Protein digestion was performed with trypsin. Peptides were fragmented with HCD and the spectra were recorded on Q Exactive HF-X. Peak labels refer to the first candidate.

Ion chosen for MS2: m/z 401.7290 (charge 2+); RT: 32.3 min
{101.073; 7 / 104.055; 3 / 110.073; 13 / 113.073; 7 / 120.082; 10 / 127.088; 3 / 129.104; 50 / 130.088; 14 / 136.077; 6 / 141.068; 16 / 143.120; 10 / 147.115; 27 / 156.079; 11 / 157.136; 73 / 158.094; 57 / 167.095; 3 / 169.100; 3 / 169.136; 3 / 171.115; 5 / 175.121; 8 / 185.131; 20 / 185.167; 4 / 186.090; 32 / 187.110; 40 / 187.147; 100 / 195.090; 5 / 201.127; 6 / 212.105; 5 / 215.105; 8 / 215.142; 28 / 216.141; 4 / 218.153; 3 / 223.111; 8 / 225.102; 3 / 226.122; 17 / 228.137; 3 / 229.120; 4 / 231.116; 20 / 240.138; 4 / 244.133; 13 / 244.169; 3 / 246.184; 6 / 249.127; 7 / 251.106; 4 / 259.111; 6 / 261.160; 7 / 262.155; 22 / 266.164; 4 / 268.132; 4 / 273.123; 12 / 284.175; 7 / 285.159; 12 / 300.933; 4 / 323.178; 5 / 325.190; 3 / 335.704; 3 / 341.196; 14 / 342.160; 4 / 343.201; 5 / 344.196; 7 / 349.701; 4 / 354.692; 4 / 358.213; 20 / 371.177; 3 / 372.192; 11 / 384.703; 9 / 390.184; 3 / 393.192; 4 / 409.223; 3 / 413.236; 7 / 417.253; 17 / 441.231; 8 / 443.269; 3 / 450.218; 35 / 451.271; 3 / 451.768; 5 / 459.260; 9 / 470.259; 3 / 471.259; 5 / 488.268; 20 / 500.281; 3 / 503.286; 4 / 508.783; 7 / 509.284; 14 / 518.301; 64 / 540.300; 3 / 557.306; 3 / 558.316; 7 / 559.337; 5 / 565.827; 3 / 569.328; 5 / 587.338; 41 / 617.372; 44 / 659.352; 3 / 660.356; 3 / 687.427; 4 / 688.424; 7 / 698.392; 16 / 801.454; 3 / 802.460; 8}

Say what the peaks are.
m/z 147.12: y1
m/z 246.18: y2
m/z 417.25: y4
m/z 518.30: y5
m/z 617.37: y6
m/z 186.09: b2
m/z 285.16: b3
m/z 129.10: y1-H2O
m/z 130.09: y1-NH3
m/z 343.20: y3-NH3
m/z 335.70: y7-H2O^2
m/z 268.13: b3-NH3
m/z 158.09: a2
m/z 273.12: internal-TGN
m/z 372.19: internal-VTGN

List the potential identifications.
{"NAVTGNVK": "98%"}

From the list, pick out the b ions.
b2 and b3.

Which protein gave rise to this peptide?
Aldehyde-alcohol dehydrogenase (adhE, A0AB35G039, Leuconostoc gelidum), residues 792 to 799.

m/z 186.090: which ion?
At m/z 186.090 the ion is b2, which denotes the first 2 residues (NA), charge 1+.

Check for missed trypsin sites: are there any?
None present.